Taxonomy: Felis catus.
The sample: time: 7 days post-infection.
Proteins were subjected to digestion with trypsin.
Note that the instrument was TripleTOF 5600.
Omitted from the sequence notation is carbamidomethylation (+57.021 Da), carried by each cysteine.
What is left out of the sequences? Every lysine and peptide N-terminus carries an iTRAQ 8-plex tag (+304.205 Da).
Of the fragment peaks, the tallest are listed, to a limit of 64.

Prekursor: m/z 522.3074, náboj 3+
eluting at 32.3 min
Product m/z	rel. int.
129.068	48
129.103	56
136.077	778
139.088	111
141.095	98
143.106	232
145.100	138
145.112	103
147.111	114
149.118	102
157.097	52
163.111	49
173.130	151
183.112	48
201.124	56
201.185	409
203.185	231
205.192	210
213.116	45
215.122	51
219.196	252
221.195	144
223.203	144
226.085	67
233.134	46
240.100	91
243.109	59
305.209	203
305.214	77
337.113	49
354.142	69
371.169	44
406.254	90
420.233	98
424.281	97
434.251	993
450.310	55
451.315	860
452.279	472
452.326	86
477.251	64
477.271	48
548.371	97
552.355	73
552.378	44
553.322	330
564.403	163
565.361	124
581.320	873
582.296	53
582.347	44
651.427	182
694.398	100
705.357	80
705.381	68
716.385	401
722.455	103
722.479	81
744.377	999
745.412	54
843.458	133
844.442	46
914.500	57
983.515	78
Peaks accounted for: {"y1": 451.315, "y2": 564.403, "y3": 651.427, "y4": 722.479, "b1": 434.251, "b2": 581.320, "b3": 744.377, "b4": 843.458, "b5": 914.500, "b6-H2O": 983.515, "a1": 406.254, "a2": 553.322, "a3": 716.385, "Y immonium": 136.077, "tag ion": 305.209}
Assignment: EFYVASIK
Match probability: 99%
Precursor mass error: -7.6 ppm | Intensity explained: 55% | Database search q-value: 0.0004 | Species: Felis catus | Observed mass: 1563.900 Da | Residues the ladder does not order: none